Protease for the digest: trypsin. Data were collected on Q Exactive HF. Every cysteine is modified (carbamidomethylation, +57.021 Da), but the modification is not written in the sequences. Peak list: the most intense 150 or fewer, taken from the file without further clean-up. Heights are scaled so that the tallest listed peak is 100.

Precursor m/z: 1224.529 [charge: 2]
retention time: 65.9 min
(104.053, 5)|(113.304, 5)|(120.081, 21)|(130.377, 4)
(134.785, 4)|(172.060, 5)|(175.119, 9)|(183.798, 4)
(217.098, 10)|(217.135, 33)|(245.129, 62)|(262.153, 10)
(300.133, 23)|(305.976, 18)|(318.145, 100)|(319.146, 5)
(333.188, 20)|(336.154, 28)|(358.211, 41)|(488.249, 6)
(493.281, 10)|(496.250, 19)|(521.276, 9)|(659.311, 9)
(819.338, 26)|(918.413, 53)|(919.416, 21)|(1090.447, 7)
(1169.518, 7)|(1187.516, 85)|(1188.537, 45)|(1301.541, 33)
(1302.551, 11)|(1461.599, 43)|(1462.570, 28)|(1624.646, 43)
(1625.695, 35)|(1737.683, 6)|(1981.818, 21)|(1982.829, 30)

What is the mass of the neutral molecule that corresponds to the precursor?
2447.043 Da, calculated as (m/z − 1.00728) × 2.

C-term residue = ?
Arginine, written R.

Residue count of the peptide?
Residue count: 20.

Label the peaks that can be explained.
104.053 is imm. M | 120.081 is imm. F | 175.119 is y1 | 217.098 is b2-18 | 245.129 is y2-17 | 262.153 is y2 | 318.145 is b3-18 | 319.146 is b3-18 iso1 | 333.188 is y3 | 336.154 is b3 | 358.211 is int PFL | 496.250 is y4 | 521.276 is int PFLY | 659.311 is y5 | 819.338 is y6 | 918.413 is y7 | 919.416 is y7 iso1 | 1090.447 is y9 | 1169.518 is y10-18 | 1187.516 is y10 | 1301.541 is y11 | 1302.551 is y11 iso1 | 1461.599 is y12 | 1624.646 is y13 | 1981.818 is y16 | 1982.829 is y16 iso1

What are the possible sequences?
1. FSTMPFLYCNPGDVCYYASR	confident, 99%

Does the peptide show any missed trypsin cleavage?
The peptide contains none.

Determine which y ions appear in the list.
y1, y2, y3, y4, y5, y6, y7, y9, y10, y11, y12, y13 and y16.

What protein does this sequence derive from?
Collagen alpha-2(IV) chain (COL4A2, P08572), residues 1541 to 1560.